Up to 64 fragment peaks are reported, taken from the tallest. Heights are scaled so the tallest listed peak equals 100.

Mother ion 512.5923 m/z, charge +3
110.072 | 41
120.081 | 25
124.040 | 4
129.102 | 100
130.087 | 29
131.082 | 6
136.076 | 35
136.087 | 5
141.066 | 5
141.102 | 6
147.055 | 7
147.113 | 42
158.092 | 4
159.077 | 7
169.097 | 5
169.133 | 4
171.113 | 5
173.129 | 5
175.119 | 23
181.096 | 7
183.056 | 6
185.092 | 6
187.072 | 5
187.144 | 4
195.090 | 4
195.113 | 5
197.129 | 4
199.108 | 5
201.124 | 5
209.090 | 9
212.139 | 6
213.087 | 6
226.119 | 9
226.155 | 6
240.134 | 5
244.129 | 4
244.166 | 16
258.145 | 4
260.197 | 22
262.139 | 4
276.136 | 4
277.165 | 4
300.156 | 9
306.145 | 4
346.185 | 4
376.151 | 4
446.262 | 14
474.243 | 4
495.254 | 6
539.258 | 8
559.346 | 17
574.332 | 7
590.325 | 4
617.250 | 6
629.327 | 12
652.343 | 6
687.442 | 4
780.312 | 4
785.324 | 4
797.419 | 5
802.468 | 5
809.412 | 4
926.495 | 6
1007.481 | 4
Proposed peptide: KM(ox)EVDDDKLGELK (0.99)
Mods: oxidation on M2
Molecular formula: C64H110N16O25S
Monoisotopic mass: 1534.7549 Da
Intensity explained: 39%
Residues whose order the peaks leave open: K1-M2, E3-D6, G10-E11
Interpreted peaks: {"y1-H2O": 129.102, "y1": 147.113, "y1-NH3": 130.087, "y2": 260.197, "y5": 559.346, "y4": 446.262, "internal LGE": 300.156, "b2-CH4SO": 212.139, "y7": 802.468, "y6": 687.442, "internal M(ox)EV": 376.151, "b2": 276.136}

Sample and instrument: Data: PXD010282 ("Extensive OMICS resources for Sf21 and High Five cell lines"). The study's record names Spodoptera frugiperda and Trichoplusia ni. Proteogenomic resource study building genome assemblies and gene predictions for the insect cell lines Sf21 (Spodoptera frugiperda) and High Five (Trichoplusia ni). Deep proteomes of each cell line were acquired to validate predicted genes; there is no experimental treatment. Experimental condition: strain: Sf21; material: cells; extract: tryptic peptides, high pH reversed-phase prefractionated; method: MaxQuant Andromeda peak list, HCD FTMS. Protein cleavage by trypsin. Charge deconvolution was applied to those fragments whose charge was readable.